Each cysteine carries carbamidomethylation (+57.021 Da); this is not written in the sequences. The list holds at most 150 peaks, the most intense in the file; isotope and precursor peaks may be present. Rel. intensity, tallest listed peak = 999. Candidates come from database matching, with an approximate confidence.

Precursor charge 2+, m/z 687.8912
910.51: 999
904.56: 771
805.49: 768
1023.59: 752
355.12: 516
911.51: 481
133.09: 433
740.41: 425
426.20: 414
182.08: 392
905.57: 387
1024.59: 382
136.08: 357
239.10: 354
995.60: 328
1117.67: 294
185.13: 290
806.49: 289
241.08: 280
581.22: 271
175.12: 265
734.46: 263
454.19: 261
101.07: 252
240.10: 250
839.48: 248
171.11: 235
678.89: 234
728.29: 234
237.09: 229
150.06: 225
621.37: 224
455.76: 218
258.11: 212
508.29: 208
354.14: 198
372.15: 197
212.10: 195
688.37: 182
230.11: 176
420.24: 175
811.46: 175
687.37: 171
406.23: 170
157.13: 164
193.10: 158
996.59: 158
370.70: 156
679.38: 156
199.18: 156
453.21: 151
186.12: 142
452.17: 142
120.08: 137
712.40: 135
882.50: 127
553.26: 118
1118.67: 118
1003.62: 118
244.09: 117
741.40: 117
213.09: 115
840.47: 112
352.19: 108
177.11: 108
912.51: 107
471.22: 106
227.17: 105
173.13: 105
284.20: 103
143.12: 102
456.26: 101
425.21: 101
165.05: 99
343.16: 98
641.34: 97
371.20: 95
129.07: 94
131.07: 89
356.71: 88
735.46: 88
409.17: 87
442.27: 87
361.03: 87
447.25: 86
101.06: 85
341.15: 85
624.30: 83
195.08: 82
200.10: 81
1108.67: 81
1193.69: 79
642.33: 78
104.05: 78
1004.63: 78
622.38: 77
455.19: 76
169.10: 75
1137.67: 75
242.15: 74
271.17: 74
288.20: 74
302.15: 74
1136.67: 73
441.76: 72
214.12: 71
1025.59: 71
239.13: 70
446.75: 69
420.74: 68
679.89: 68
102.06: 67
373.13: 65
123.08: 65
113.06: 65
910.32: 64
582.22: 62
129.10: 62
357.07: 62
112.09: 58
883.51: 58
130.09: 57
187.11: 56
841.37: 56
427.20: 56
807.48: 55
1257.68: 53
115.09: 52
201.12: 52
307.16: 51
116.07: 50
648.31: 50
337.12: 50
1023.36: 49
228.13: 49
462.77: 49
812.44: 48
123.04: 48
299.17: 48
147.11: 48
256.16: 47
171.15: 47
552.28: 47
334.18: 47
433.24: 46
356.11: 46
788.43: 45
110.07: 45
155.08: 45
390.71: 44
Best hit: LRQENVVALLGY, probability 99%
PTMs: none | Elemental formula: C62H103N17O18 | Theoretical neutral mass: 1373.7667 Da | Error: +0.8 ppm | Backbone bonds with an ion: 7 of 11 | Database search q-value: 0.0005 | Peptide ends: one end was not made by the enzyme | Residues the ladder does not order: L1-N5
What each peak is: Q immonium at 101.07; E immonium at 102.06; R-17 immonium at 112.09; Y immonium at 136.08; y1 at 182.08; y2 at 239.10; internal VAL at 284.20; y3-18 at 334.18; internal ENV at 343.16; y3 at 352.19; internal QEN-18 at 354.14; b6^2+ at 370.70; b6^2+ M+1 at 371.20; internal QEN at 372.15; b7^2+ at 420.24; b7^2+ M+1 at 420.74; b8-18^2+ at 446.75; b8-17^2+ at 447.25; b8^2+ at 455.76; b8^2+ M+1 at 456.26; internal QENV at 471.22; b5-17 at 624.30; b5 at 641.34; precursor-18^2+ at 678.89; precursor-18^2+ M+1 at 679.38; y7 at 734.46; y7 M+1 at 735.46; b6 at 740.41; b7 at 839.48; b7 M+1 at 840.47; b8 at 910.51; b8 M+1 at 911.51; a9 at 995.60; b9 at 1023.59; b9 M+1 at 1024.59; b9 M+2 at 1025.59; b10 at 1136.67; b10 M+1 at 1137.67; b11 at 1193.69

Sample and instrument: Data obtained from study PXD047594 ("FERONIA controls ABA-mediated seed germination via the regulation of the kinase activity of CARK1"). Source species: Arabidopsis thaliana. The sample: material: immunoprecipitated protein; extract: immunoprecipitation, tryptic digest. The proteins were cleaved with trypsin. The instrument in this experiment was Q Exactive HF; ions were fragmented by HCD.